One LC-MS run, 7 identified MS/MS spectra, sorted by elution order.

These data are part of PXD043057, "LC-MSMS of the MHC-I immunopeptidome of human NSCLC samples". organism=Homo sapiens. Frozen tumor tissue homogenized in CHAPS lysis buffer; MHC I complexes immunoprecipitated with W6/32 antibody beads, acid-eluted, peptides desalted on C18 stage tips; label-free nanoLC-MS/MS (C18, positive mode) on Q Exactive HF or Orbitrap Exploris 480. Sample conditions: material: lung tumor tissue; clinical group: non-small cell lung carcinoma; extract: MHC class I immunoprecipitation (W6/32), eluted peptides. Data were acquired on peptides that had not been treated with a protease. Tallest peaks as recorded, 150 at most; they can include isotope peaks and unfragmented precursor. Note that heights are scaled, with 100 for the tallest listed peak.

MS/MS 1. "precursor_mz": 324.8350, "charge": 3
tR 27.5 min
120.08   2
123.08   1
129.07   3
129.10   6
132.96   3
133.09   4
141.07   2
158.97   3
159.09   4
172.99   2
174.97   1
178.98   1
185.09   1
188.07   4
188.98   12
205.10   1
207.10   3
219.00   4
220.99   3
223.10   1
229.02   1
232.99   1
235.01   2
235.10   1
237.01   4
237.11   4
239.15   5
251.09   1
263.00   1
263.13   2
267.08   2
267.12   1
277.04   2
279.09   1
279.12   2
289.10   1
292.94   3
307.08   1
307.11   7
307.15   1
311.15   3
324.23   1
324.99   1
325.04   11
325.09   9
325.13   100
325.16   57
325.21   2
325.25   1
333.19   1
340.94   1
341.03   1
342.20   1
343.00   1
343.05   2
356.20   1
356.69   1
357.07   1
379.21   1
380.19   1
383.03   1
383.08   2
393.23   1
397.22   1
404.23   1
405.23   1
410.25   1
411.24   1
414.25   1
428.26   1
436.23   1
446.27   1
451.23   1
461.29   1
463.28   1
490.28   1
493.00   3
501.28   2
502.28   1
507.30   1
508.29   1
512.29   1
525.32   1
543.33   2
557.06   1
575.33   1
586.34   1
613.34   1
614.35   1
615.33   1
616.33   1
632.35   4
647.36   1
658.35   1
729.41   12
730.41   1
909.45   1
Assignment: GADPGNKKW - almost certain
Bond coverage: 7 of 8
Source protein: Transcriptional repressor protein YY1 (YY1, P25490)
Organism: Homo sapiens
Peak labels: 205.10: y1, 333.19: y2, 461.29: y3, 575.33: y4, 632.35: y5, 729.41: y6, 129.07: b2, 615.33: y5-NH3, 356.69: y6-NH3++, 159.09: imm. W, 616.33: y5-NH3 isotope, 730.41: y6 isotope

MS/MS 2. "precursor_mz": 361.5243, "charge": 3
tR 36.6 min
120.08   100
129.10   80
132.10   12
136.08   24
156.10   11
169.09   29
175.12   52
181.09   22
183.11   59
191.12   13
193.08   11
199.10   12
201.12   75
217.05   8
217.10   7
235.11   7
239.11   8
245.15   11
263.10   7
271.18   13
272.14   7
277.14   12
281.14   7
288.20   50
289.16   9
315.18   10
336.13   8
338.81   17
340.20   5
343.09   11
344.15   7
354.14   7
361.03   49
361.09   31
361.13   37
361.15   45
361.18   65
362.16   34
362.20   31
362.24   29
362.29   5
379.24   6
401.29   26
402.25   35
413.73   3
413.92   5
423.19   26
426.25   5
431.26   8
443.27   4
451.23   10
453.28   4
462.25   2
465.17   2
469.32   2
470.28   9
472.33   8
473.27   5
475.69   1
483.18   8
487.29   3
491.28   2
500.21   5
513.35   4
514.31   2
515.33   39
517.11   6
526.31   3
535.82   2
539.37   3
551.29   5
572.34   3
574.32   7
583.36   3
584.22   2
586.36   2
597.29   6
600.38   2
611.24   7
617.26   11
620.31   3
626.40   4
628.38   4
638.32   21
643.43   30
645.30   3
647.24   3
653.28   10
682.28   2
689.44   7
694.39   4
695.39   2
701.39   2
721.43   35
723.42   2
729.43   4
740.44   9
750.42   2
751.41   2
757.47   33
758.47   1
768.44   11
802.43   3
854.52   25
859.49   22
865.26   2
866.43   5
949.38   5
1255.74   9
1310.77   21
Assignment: DTHEQAILR - almost certain
Bond coverage: 6 of 8
Source protein: Dolichyl-diphosphooligosaccharide--protein glycosyltransferase subunit 2 (RPN2, P04844)
Organism: Homo sapiens
Peak labels: 175.12: y1, 288.20: y2, 401.29: y3, 472.33: y4, 600.38: y5, 729.43: y6, 354.14: b3, 483.18: b4, 611.24: b5, 682.28: b6, 271.18: y2-NH3, 583.36: y5-NH3, 336.13: b3-H2O, 465.17: b4-H2O

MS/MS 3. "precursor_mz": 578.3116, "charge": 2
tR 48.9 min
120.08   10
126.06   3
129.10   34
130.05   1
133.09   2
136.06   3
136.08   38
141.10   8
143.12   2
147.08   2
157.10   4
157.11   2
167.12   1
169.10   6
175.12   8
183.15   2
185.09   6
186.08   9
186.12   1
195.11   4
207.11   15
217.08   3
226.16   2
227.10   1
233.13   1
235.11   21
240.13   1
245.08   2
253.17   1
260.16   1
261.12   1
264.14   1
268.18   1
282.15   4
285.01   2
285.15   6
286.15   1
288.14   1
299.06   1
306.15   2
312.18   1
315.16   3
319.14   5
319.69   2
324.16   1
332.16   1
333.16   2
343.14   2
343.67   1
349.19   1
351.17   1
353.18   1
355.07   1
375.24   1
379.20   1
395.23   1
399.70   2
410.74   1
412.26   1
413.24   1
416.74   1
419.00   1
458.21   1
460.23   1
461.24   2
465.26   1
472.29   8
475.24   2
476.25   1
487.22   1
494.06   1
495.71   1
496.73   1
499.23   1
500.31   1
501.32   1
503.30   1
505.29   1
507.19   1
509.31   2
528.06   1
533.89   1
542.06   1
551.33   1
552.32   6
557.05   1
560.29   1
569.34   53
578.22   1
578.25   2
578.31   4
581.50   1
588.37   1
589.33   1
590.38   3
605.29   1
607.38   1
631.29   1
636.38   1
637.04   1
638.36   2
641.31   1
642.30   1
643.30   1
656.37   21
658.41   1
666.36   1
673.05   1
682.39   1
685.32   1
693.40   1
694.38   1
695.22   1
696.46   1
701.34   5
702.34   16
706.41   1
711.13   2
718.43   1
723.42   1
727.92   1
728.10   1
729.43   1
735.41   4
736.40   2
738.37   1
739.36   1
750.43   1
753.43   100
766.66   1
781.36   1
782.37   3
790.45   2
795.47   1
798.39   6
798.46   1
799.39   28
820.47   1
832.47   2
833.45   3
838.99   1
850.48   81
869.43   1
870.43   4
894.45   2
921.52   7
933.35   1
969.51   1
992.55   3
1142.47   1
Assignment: YAAPPSPPLSR - almost certain
Bond coverage: 9 of 10
Source protein: Extracellular matrix protein 1 (ECM1, Q16610)
Organism: Homo sapiens
Peak labels: 175.12: y1, 375.24: y3, 472.29: y4, 569.34: y5, 656.37: y6, 753.43: y7, 850.48: y8, 921.52: y9, 992.55: y10, 235.11: b2, 306.15: b3, 157.11: y1-H2O, 551.33: y5-H2O, 552.32: y5-NH3, 638.36: y6-H2O, 319.69: y6-H2O++, 735.41: y7-H2O, 736.40: y7-NH3, 832.47: y8-H2O, 833.45: y8-NH3, 416.74: y8-H2O++, 288.14: b3-H2O, 207.11: a2, 578.31: p++, 141.10: AP-CO internal, 157.10: PS-CO internal, 167.12: PP-CO internal, 169.10: AP internal, 185.09: PS internal, 195.11: PP internal, 240.13: AAP internal, 264.14: PPS-H2O internal, 282.15: PPS internal, 353.18: APPS internal, 379.20: PPSP internal, 395.23: SPPL internal, 589.33: PPSPPL internal, 136.08: imm. Y

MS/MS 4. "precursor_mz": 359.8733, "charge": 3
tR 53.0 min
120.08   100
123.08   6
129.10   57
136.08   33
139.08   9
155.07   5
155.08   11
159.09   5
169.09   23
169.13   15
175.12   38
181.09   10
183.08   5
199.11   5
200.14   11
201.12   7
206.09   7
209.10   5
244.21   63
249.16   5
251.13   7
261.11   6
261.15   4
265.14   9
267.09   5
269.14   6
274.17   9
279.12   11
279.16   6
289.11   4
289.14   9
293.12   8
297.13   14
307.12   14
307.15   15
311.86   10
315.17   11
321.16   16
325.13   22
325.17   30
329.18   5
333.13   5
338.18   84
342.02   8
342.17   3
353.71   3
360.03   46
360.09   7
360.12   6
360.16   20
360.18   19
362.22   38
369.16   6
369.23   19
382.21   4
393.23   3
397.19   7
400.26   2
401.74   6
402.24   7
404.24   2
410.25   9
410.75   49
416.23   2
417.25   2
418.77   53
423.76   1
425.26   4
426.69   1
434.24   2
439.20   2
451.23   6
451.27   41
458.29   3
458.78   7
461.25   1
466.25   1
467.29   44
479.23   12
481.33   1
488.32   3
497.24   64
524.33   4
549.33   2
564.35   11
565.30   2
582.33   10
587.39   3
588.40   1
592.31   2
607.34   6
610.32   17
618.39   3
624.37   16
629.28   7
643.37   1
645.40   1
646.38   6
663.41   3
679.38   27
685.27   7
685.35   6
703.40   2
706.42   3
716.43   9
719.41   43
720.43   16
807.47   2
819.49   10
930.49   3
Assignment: QAAKDLLYR - almost certain
Bond coverage: 6 of 8
Peak labels: 175.12: y1, 338.18: y2, 451.27: y3, 564.35: y4, 679.38: y5, 807.47: y6, 404.24: y6++, 321.16: y2-NH3, 434.24: y3-NH3, 274.17: y4-NH3++, 183.08: b2-NH3, 382.21: b4-NH3, 497.24: b5-NH3, 610.32: b6-NH3, 315.17: AKD internal, 136.08: imm. Y

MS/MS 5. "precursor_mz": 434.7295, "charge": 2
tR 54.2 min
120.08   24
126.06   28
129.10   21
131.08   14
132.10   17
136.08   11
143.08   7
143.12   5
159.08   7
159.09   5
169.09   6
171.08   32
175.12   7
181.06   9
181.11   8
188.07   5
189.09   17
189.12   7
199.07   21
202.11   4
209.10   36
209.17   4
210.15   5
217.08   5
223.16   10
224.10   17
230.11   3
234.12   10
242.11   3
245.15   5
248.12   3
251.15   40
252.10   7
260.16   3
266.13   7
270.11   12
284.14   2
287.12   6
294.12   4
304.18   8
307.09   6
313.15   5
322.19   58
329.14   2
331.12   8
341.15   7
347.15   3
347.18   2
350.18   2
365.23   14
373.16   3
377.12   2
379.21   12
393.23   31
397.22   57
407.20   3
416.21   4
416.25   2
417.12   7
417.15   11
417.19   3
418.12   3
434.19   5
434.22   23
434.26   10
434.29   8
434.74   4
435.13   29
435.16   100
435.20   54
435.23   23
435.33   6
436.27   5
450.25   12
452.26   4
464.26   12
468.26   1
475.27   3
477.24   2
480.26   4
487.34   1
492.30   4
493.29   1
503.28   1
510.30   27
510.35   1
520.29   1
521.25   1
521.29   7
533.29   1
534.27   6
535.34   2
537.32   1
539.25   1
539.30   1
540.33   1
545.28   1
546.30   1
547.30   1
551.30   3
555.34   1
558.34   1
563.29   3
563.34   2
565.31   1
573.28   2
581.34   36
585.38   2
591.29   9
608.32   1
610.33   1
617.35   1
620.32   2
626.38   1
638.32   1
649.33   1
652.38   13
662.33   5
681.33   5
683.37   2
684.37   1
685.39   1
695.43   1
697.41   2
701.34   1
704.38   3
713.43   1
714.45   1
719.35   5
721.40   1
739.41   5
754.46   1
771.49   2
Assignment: ESAALHAGL - almost certain
Bond coverage: 8 of 8
Source protein: Transforming acidic coiled-coil-containing protein 1 (TACC1, O75410)
Organism: Homo sapiens
Peak labels: 132.10: y1, 189.12: y2, 260.16: y3, 397.22: y4, 510.30: y5, 581.34: y6, 652.38: y7, 739.41: y8, 217.08: b2, 379.21: y4-H2O, 721.40: y8-H2O, 199.07: b2-H2O, 270.11: b3-H2O, 341.15: b4-H2O, 591.29: b6-H2O, 662.33: b7-H2O, 719.35: b8-H2O, 189.09: a2, 230.11: SAA internal, 266.13: HAG internal, 322.19: ALH internal, 393.23: AALH internal

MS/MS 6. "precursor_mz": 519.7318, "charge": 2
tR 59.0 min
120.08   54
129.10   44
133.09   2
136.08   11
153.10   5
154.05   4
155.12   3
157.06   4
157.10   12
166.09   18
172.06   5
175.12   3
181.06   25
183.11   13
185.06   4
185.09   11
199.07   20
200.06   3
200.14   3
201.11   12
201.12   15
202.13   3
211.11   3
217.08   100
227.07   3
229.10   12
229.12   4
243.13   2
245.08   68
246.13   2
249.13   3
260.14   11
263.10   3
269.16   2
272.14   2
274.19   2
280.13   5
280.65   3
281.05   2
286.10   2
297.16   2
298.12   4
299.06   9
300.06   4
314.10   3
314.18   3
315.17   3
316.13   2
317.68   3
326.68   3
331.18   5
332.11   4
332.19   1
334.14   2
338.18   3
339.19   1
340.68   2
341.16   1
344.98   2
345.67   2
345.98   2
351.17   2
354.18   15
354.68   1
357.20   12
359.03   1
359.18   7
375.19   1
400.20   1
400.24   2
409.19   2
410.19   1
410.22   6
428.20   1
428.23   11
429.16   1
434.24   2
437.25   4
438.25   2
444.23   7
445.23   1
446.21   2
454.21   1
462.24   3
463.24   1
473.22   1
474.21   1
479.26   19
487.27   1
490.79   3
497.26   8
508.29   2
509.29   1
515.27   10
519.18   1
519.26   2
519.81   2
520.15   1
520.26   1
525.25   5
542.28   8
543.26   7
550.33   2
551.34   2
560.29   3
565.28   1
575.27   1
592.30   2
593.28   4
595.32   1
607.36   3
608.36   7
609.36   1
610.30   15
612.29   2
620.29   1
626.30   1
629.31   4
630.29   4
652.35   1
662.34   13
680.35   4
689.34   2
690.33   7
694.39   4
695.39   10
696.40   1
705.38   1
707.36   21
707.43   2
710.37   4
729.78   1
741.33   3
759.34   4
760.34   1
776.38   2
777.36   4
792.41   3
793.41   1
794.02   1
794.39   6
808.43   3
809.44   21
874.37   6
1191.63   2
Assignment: DESPMKANF - almost certain
Bond coverage: 7 of 8
Source protein: Protein transport protein Sec24A (SEC24A, O95486)
Organism: Homo sapiens
Peak labels: 166.09: y1, 280.13: y2, 351.17: y3, 479.26: y4, 610.30: y5, 707.36: y6, 354.18: y6++, 794.39: y7, 245.08: b2, 332.11: b3, 429.16: b4, 759.34: b7, 263.10: y2-NH3, 334.14: y3-NH3, 462.24: y4-NH3, 593.28: y5-NH3, 690.33: y6-NH3, 345.67: y6-NH3++, 776.38: y7-H2O, 777.36: y7-NH3, 227.07: b2-H2O, 314.10: b3-H2O, 741.33: b7-H2O, 217.08: a2, 157.10: SP-CO internal, 185.09: SP internal, 200.14: KA internal, 201.11: PM-CO internal, 229.10: PM internal, 260.14: MK internal, 298.12: SPM-H2O internal, 314.18: KAN internal, 316.13: SPM internal, 331.18: MKA internal, 357.20: PMK internal, 428.23: PMKA internal, 444.23: SPMK internal, 445.23: MKAN internal, 542.28: PMKAN internal, 120.08: imm. F, 354.68: y6++ isotope, 463.24: y4-NH3 isotope, 760.34: b7 isotope

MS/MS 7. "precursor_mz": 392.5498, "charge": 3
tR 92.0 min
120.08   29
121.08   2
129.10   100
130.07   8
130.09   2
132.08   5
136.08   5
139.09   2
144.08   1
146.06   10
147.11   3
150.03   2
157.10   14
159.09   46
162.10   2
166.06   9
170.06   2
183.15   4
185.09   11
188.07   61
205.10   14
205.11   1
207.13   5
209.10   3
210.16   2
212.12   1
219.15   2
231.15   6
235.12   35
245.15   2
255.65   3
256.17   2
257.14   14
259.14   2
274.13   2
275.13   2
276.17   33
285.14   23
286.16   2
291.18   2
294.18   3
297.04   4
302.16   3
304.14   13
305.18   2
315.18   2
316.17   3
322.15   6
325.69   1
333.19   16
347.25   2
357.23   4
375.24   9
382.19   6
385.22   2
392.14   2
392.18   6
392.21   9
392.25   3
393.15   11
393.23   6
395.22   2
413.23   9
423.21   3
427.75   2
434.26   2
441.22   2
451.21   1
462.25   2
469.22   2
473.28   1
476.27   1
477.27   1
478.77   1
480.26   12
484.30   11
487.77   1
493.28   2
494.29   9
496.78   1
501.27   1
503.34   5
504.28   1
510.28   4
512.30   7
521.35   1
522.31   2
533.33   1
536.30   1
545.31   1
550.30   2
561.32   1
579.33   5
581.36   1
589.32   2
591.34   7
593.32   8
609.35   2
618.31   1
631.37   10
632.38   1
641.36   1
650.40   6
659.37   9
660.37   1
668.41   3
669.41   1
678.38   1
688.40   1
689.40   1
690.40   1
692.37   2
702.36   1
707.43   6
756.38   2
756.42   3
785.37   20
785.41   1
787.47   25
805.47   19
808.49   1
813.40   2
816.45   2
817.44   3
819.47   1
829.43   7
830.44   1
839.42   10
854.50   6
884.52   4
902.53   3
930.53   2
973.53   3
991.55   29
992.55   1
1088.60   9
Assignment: SPHFKVFKW - almost certain
Bond coverage: 8 of 8
Source protein: Nuclear receptor coactivator 7 (NCOA7, Q8NI08)
Organism: Homo sapiens
Peak labels: 205.10: y1, 333.19: y2, 480.26: y3, 579.33: y4, 707.43: y5, 854.50: y6, 427.75: y6++, 991.55: y7, 1088.60: y8, 185.09: b2, 322.15: b3, 469.22: b4, 315.18: y2-H2O, 316.17: y2-NH3, 462.25: y3-H2O, 561.32: y4-H2O, 487.77: y7-NH3++, 536.30: y8-NH3++, 304.14: b3-H2O, 451.21: b4-H2O, 678.38: b6-H2O, 157.10: a2, 441.22: a4, 375.24: FKV internal, 382.19: PHF internal, 413.23: HFK internal, 503.34: KVFK internal, 510.28: PHFK internal, 512.30: HFKV internal, 522.31: FKVF internal, 609.35: PHFKV internal, 756.42: PHFKVF internal, 120.08: imm. F, 159.09: imm. W, 121.08: imm. F isotope, 992.55: y7 isotope